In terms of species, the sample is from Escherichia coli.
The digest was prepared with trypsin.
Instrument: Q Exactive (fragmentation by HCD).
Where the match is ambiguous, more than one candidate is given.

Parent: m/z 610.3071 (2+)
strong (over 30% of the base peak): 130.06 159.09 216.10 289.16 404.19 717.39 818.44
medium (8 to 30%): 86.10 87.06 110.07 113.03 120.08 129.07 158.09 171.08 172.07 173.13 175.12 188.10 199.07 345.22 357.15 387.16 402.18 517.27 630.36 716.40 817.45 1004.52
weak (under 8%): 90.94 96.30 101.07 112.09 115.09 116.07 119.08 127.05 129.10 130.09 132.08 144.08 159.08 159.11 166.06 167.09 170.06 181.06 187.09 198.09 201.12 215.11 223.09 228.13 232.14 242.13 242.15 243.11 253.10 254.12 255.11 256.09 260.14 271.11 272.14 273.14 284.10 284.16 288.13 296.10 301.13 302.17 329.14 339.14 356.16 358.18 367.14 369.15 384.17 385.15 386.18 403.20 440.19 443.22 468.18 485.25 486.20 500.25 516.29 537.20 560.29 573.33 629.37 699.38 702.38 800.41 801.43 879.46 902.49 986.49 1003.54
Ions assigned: 175.12 is y1; 232.14 is y2; 289.16 is y3; 404.19 is y4; 517.27 is y5; 630.36 is y6; 717.39 is y7; 818.44 is y8; 1004.52 is y9; 216.10 is b2; 402.18 is b3; 158.09 is y1-NH3; 215.11 is y2-NH3; 272.14 is y3-NH3; 386.18 is y4-H2O; 387.16 is y4-NH3; 500.25 is y5-NH3; 699.38 is y7-H2O; 198.09 is b2-H2O; 199.07 is b2-NH3; 384.17 is b3-H2O; 385.15 is b3-NH3; 486.20 is b4-NH3; 188.10 is a2; 173.13 is internal-SL-CO; 201.12 is internal-SL; 260.14 is internal-WT-CO; 273.14 is internal-NW-CO; 284.16 is internal-TSL-H2O; 288.13 is internal-WT; 301.13 is internal-NW; 302.17 is internal-TSL; 86.10 is imm L/I; 87.06 is imm N; 112.09 is imm R-NH3; 159.09 is imm W
Assignment: TNWTSLLN(+0.98)GGR
Certainty: 0.99
Close rivals: none close
Modified residues: deamidation on N8
Molecular formula: C52H82N16O18
Cleavages seen: 9 of 10
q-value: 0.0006
Organism: Escherichia coli
Neutral mass: 1218.600 Da